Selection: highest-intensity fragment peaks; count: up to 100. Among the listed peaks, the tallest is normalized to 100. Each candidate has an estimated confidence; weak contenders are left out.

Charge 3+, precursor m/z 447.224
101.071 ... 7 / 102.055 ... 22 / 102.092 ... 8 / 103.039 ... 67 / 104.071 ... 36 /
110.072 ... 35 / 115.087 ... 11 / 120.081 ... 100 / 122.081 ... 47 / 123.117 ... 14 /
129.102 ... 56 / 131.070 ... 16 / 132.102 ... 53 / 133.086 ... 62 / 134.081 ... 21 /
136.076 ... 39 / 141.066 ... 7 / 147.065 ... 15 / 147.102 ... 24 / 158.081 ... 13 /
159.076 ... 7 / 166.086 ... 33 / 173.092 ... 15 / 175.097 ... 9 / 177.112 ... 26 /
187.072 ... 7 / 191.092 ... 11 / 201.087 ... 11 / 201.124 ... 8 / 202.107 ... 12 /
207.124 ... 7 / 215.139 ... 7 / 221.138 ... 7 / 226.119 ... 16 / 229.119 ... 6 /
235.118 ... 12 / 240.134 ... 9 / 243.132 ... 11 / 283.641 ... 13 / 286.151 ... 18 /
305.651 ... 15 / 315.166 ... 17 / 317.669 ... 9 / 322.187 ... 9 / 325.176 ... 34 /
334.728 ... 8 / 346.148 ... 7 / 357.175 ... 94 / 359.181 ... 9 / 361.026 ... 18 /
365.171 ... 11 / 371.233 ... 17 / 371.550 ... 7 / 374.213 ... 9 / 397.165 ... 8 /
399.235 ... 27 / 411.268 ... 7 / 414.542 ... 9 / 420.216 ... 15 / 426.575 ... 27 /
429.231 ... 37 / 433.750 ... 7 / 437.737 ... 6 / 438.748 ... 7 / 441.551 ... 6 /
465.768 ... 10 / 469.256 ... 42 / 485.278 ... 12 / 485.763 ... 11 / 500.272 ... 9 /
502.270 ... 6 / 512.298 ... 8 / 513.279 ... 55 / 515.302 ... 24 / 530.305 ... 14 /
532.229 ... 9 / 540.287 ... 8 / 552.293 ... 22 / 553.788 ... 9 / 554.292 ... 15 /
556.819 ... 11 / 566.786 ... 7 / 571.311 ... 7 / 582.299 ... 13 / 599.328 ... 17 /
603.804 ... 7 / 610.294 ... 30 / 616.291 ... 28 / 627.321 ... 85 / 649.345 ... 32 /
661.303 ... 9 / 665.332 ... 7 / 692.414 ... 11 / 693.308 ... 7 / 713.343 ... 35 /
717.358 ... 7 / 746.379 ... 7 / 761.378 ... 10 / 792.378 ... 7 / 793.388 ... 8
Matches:
1. REINNPM[Oxidation]FRF 99%
PTMs: oxidation on M7; Chemical formula: C59H90N18O16S; Matched intensity: 37%; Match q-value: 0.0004; Organism: Homo sapiens; Measured neutral mass: 1338.650 Da
Fragment assignments: imm E 102.055; imm F 120.081; y1 166.086; b2 286.151; b5-NH3²⁺ 305.651; y2 322.187; y5-CH4SO²⁺ 325.176; y5²⁺ 357.175; b3 399.235; precursor-NH3³⁺ 441.551; y3 469.256; b4 513.279; y4-CH4SO 552.293; a5 599.328; b5-NH3 610.294; y4 616.291; b5 627.321; y5-CH4SO 649.345; y5 713.343

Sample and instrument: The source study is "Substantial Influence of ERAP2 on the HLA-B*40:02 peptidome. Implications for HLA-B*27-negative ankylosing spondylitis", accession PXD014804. Organism of origin: Homo sapiens. Sample conditions: strain: HMy2.C1R transfected with HLA-B*40:02; material: B lymphoblastoid cells; extract: HLA class I-bound peptides (W6/32 immunoaffinity, acid elution). The analysis was done without digesting the sample with a protease. Acquisition details: instrument Q Exactive, fragmentation HCD.